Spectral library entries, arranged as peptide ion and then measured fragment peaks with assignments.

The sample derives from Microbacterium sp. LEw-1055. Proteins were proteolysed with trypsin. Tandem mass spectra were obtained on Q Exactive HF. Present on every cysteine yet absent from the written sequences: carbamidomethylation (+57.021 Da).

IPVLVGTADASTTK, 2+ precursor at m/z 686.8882
129.102 | 6.2 "y1-H2O"
147.113 | 5.4 "y1"
169.134 | 90.1 "PV-CO internal"
175.118 | 5.7
183.149 | 30.2 "a2"
185.165 | 18.5 "VL-CO internal"
197.129 | 100.0 "PV internal"
211.144 | 65.7 "b2"
213.159 | 7.1 "VL internal"
248.160 | 8.7 "y2"
290.627 | 5.3
292.199 | 5.4 "b3-H2O"
310.212 | 97.5 "b3"
381.286 | 8.7
395.303 | 6.2 "a4"
409.281 | 18.5 "PVLV internal"
423.297 | 23.2 "b4"
436.238 | 13.8 "y4"
507.277 | 21.4 "y5"
622.298 | 6.3 "y6"
693.340 | 5.3 "y7"
794.393 | 7.9 "y8"
851.413 | 65.3 "y9"
950.475 | 39.4 "y10"
1063.562 | 30.0 "y11"
1162.628 | 7.7 "y12"
Chance of being right: 99%